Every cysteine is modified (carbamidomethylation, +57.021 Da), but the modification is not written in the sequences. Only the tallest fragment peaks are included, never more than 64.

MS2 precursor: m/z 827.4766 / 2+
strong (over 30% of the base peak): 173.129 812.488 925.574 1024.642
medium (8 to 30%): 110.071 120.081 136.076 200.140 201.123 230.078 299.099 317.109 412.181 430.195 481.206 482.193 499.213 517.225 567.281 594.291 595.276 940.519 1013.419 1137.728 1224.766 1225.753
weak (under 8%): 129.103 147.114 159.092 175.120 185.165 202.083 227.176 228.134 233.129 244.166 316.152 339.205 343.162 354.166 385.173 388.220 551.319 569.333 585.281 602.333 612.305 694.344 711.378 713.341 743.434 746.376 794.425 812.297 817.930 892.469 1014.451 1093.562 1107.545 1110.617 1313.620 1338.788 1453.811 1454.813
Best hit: SIDNSIVLPLTLGSPK
How sure: 0.99
Modifications: none
Molecular formula: C74H128N18O24
Calculated monoisotopic mass: 1652.9349 Da
Error: +2.3 ppm
Matched intensity: 60%
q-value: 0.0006
Species: Rattus norvegicus
Neutral mass: 1652.939 Da
Order taken from the database: S1-I2, P9-L12, G13-S14
Identified fragments: y1-H2O 129.10, y1 147.11, a2 173.13, b2 201.12, int. NS 202.08, int. DN 230.08, y2 244.17, int. DNS-H2O 299.10, b3 316.15, int. DNS 317.11, int. IDN 343.16, y4 388.22, b4-H2O 412.18, b4 430.20, b5-H2O 499.21, b5 517.23, int. PLTLGS 569.33, b6-H2O 612.31, y8 812.49, y9 925.57, y10 1024.64, y11 1137.73, y12 1224.77

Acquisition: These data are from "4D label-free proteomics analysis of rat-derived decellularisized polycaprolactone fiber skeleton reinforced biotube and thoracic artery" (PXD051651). In terms of species, the sample is from Rattus norvegicus. Conditions of this sample: material: decellularized polycaprolactone fiber reinforced biotube. The digestion used trypsin. Spectra were recorded on Orbitrap Fusion using HCD fragmentation.